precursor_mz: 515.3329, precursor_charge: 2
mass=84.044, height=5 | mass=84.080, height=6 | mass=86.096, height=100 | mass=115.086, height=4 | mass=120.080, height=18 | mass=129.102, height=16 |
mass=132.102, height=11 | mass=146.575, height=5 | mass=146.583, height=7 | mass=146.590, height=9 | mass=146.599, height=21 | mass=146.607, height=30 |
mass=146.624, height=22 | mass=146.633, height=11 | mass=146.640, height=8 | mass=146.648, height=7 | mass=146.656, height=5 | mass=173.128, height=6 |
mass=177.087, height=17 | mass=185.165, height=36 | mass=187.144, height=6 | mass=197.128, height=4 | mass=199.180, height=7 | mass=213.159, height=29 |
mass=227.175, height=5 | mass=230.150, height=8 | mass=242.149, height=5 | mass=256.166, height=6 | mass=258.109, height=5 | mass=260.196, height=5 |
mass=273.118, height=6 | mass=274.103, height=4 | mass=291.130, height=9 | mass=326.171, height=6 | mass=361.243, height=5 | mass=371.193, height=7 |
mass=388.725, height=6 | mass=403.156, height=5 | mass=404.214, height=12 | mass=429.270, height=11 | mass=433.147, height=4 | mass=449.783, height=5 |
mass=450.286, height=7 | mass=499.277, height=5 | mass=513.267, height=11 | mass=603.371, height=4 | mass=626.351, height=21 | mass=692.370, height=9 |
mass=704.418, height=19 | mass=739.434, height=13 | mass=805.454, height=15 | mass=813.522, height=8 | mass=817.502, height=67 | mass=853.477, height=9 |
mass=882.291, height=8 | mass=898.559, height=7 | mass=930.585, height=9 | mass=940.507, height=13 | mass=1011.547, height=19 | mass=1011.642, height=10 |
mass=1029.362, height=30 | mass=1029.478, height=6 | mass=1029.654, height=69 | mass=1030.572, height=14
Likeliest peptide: VLLTELTKL (99%)
Monoisotopic mass: 1028.6481 Da
Precursor mass error: +3.0 ppm
Backbone bonds with an ion: 7 of 8
Protein match: Probable UDP-sugar transporter protein SLC35A4 (SLC35A4, Q96G79)
Position in protein: 54-62
Protein's organism: Homo sapiens
Order taken from the database: E5-L6
Interpreted peaks: [(84.04, "imm(E-18)"), (84.08, "imm(K-17)"), (86.10, "imm(L/I)"), (132.10, "y1"), (185.17, "a2"), (213.16, "b2"), (260.20, "y2"), (361.24, "y3"), (449.78, "b8^2"), (603.37, "y5"), (704.42, "y6"), (817.50, "y7"), (898.56, "b8"), (930.59, "y8"), (1029.65, "prec")]
Further peaks fit a co-eluting peptide: AAIQELLNSA [z=2] - y2 177.09, b3 256.17, y3 291.13, y4 404.21, b5 513.27, b6 626.35, b7 739.43, b8 853.48, b9 940.51

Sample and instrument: The sample was prepared from Homo sapiens. The sample: run type: fraction series; strain: SK-N-MC expressing HLA-A*02:01; material: cells; health: Ewing sarcoma; treatment: untreated; extract: HLA class I peptides (bb7.2 immunoprecipitation); fraction: 5. Digestion: none; peptides measured without protease treatment. Mass spectrometer used: Orbitrap Fusion.